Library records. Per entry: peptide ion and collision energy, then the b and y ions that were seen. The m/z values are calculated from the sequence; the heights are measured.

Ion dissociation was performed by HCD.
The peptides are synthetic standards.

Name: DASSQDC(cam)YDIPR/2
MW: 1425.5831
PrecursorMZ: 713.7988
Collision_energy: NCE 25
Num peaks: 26
175.119 5 y1
187.071 22 b2
272.172 100 y2
274.103 14 b3
361.135 3 b4
385.256 19 y3
412.192 1 y6++
469.705 1 y7++
489.194 5 b5
500.283 15 y4
533.735 8 y8++
577.251 11 y9++
604.221 5 b6
620.767 13 y10++
656.285 1 y11++
663.346 14 y5
764.252 2 b7
823.377 17 y6
927.315 1 b8
938.404 40 y7
1042.342 6 b9
1066.462 15 y8
1153.494 14 y9
1155.426 6 b10
1240.526 7 y10
1252.479 1 b11

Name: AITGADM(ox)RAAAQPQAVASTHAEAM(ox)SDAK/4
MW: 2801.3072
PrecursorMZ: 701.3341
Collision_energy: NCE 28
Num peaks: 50
147.113 14 y1
185.128 75 b2
218.150 45 y2
286.176 13 b3
333.177 3 y3
343.198 2 b4
414.235 3 b5
420.209 5 y4
452.221 3 b9++
487.740 5 b10++
488.214 11 y9++
523.258 9 b11++
529.262 2 b6
538.737 3 y10++
543.923 57 y16+++
567.244 3 y5
582.253 9 y11++
587.288 6 b12++
617.772 17 y12++
635.814 3 b13++
638.281 10 y6
667.306 15 y13++
679.337 8 b21+++
702.825 32 y14++
735.362 2 b15++
758.692 10 y22+++
766.854 13 y15++
767.324 15 y7
797.034 9 y23+++
815.380 100 y16++
820.713 6 y24+++
832.398 4 b8
838.361 20 y8
839.720 34 y25+++
862.395 9 b26+++
873.403 96 y26+++
879.410 6 y17++
903.435 5 b9
950.447 3 y19++
974.472 6 b10
975.420 16 y9
1018.503 2 b21++
1045.510 11 b11
1076.468 8 y10
1163.500 16 y11
1173.568 14 b12
1234.537 19 y12
1333.605 6 y13
1404.642 6 y14
1629.754 3 y16

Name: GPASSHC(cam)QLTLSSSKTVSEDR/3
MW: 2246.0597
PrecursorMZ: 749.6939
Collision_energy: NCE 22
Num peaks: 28
155.081 22 b2
175.119 61 y1
290.146 70 y2
313.151 29 b4
504.751 21 y9++
506.221 23 y4
520.235 18 b10++
537.242 29 b6
548.267 18 y10++
576.777 19 b11++
605.289 33 y5
620.293 17 b12++
706.337 97 y6
707.325 51 b14++
771.372 50 b15++
821.896 23 b16++
834.432 32 y7
855.920 46 y15++
871.431 29 b17++
921.464 28 y8
924.449 49 y16++
967.965 60 y17++
979.468 100 b19++
1008.496 19 y9
1011.481 33 y18++
1036.981 76 b20++
1039.463 17 b10
1047.000 31 y19++

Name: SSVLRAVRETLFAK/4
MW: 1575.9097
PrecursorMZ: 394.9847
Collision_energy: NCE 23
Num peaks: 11
147.113 6 y1
175.071 7 b2
218.150 2 y2
435.266 26 y11+++
435.269 26 b8++
468.289 100 y12+++
497.300 98 y13+++
517.803 3 y9++
550.315 3 b10++
606.857 3 b11++
680.391 2 b12++